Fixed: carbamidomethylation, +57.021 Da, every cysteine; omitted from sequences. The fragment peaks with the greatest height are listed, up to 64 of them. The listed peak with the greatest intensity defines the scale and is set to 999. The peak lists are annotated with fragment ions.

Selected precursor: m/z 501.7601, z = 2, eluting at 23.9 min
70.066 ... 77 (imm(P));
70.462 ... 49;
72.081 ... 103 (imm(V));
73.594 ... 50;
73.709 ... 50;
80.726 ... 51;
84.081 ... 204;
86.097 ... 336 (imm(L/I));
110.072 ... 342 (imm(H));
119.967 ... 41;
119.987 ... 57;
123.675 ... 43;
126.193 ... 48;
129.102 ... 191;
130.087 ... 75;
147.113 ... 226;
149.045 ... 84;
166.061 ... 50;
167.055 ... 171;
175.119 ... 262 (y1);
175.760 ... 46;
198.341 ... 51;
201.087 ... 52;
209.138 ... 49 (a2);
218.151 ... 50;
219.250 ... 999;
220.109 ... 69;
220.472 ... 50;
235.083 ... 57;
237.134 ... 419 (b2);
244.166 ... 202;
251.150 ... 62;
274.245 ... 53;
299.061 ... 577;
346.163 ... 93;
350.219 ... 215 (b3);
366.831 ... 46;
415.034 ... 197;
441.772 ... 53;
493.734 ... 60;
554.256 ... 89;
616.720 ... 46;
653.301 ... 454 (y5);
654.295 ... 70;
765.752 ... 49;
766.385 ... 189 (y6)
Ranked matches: {"VHLPEHDR": "fairly high"}
Molecular formula: C43H67N15O13 | Share of listed intensity explained: 36% | Bonds covered: 3 of 7 | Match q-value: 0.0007 | Precursor neutral mass: 1001.506 Da | Residues the ladder does not order: V1-H2, P4-D7

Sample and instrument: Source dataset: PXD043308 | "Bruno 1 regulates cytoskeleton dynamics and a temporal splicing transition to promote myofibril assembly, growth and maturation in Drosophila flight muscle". Sample: Drosophila melanogaster. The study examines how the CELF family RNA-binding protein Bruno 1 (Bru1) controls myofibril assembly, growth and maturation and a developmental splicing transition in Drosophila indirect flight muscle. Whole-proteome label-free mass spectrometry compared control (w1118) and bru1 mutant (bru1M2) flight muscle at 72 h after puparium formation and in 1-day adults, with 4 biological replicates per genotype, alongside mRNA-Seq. Recorded for this sample: material: flight muscle. Digestion enzyme: trypsin. The fragmentation method was HCD, and the measurements were made on Q Exactive HF.